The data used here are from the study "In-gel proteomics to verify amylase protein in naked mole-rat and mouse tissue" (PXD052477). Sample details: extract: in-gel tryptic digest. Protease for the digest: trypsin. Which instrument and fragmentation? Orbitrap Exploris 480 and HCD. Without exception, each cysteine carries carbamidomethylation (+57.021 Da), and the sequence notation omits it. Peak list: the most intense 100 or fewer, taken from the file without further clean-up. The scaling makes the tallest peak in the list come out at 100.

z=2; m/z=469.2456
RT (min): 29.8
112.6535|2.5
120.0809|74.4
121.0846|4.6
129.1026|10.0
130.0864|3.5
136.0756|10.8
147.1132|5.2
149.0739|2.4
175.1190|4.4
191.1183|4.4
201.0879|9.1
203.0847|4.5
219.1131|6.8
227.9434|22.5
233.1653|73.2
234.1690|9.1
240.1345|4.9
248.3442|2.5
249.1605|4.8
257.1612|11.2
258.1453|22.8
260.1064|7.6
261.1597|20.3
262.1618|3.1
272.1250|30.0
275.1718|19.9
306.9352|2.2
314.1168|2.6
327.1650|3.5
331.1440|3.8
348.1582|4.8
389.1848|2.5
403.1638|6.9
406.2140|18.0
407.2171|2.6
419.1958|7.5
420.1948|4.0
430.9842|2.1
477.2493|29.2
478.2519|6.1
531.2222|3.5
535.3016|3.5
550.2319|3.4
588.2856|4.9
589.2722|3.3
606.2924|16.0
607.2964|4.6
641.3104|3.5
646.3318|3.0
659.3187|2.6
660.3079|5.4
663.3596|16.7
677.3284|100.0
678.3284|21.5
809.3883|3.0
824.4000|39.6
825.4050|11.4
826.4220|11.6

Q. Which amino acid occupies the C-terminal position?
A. Residue: lysine (K).

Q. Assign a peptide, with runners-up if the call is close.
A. LFAEAMQK, probability 99%

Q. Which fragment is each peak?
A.
- y1, 147.1132
- y2, 275.1718
- y3, 406.2140
- y4, 477.2493
- y5, 606.2924
- y6, 677.3284
- y7, 824.4000
- b2, 261.1597
- y1-H2O, 129.1026
- y1-NH3, 130.0864
- y2-H2O, 257.1612
- y2-NH3, 258.1453
- y3-NH3, 389.1848
- y5-H2O, 588.2856
- y5-NH3, 589.2722
- y6-H2O, 659.3187
- y6-NH3, 660.3079
- a2, 233.1653
- FA-CO internal, 191.1183
- AE internal, 201.0879
- AM internal, 203.0847
- FA internal, 219.1131
- MQ internal, 260.1064
- AEA internal, 272.1250
- AMQ internal, 331.1440
- FAE internal, 348.1582
- AEAM internal, 403.1638
- FAEA internal, 419.1958
- Imm-F, 120.0809
- Imm-F+i, 121.0846
- a2+i, 234.1690
- b2+i, 262.1618
- y3+i, 407.2171
- y4+i, 478.2519
- y5+i, 607.2964
- y6+i, 678.3284
- y7+i, 825.4050